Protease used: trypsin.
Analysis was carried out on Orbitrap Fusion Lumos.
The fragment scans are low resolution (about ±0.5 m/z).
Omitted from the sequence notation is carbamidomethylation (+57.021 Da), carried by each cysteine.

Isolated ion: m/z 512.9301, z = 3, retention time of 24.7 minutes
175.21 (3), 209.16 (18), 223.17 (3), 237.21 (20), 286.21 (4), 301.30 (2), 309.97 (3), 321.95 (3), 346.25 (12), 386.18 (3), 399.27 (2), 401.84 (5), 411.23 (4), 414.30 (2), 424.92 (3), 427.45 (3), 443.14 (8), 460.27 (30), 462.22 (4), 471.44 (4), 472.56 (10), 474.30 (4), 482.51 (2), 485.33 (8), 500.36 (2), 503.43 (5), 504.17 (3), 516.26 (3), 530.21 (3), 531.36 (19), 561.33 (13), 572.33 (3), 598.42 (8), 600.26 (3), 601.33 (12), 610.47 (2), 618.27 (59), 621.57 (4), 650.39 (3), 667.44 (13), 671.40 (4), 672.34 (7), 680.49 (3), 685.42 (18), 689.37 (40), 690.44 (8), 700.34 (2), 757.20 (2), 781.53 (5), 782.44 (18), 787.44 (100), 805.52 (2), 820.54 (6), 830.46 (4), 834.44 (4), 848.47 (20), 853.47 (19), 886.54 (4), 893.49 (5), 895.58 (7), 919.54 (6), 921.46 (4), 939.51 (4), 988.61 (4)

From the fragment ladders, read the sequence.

The neutral mass of the precursor (m/z 512.9301, 3+) is 1535.768 Da.

Here is the y series, read from the C-terminus and starting from water plus a proton (19.018):
y1 175.21: +156.19 = R
y ion 346.25: +171.04 = a gap that fits G + N (order open)
y ion 460.27: +114.02 = N
y ion 531.36: +71.09 = A
y ion 618.27: +86.91 = S
y ion 689.37: +71.10 = A
y ion 939.51: +250.14 = a gap that fits H + L/I, or S + Y (order open)
How far from the last y ion to MH+? 597.27 = an unassigned stretch

b-ion ladder, read starting at the N-terminus, from a single proton (1.007):
b ion 414.30: +413.29 = an unassigned stretch
b ion 485.33: +71.03 = A
b ion 598.42: +113.09 = L/I
b ion 685.42: +87.00 = S
b ion 848.47: +163.05 = Y
b ion 919.54: +71.07 = A

Reading, N- to C-terminus: [413.29 Da]ALSYASAN[171.04 Da]R (unresolved stretches are given as masses). Read L as L or I.

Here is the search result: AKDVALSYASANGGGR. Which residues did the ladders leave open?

The gap of 413.29 is AKDV, calculated 413.227.
The gap of 171.04 is GGG, calculated 171.064.
The peptide's calculated mass is 1535.769 Da.

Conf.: very high, 99%
Peak annotations: 175.21 [y1] | 346.25 [y4] | 414.30 [b4] | 424.92 [b8^2] | 460.27 [y5] | 485.33 [b5] | 531.36 [y6] | 598.42 [b6] | 601.33 [y7-17] | 618.27 [y7] | 667.44 [b7-18] | 671.40 [y8-18] | 685.42 [b7] | 689.37 [y8] | 690.44 [y8 13C] | 830.46 [b8-18] | 834.44 [y9-18] | 848.47 [b8] | 919.54 [b9] | 921.46 [y10-18] | 939.51 [y10]